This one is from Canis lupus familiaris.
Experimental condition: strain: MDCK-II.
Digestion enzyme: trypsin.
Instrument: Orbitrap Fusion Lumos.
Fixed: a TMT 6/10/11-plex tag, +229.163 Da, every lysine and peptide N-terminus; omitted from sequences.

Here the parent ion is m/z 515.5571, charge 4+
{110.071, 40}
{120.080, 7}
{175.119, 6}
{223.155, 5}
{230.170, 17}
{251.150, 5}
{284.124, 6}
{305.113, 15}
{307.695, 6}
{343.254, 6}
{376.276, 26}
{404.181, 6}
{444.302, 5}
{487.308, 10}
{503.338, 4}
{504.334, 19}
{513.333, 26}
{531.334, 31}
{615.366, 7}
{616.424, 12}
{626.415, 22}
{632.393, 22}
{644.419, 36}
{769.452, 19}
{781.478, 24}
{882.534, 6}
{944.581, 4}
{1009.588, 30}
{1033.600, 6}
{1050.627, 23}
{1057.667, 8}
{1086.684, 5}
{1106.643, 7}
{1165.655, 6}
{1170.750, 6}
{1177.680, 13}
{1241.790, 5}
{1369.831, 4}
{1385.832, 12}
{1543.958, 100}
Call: ITSIHIDPALHQQK, probability 99%
Formula: C87[13C]8H157N23[15N]2O25
Calculated monoisotopic mass: 2058.1992 Da
Intensity explained: 63%
Bond coverage: 13 of 13
Order taken from the database: none
Identified fragments: y1 at 376.276, y2 at 504.334, y3 at 632.393, y4 at 769.452, y5 at 882.534, y7 at 1050.627, y8 at 1165.655, b1 at 343.254, b2 at 444.302, b3 at 531.334, b4 at 644.419, b5 at 781.478, b7 at 1009.588, b8 at 1106.643, b9 at 1177.680, y2-17 at 487.308, y3-17 at 615.366, y7-17 at 1033.600, a3 at 503.338, a4 at 616.424, internal IH-28 at 223.155, internal IH at 251.150, internal DPA at 284.124, imm. H at 110.071, cleaved tag at 230.170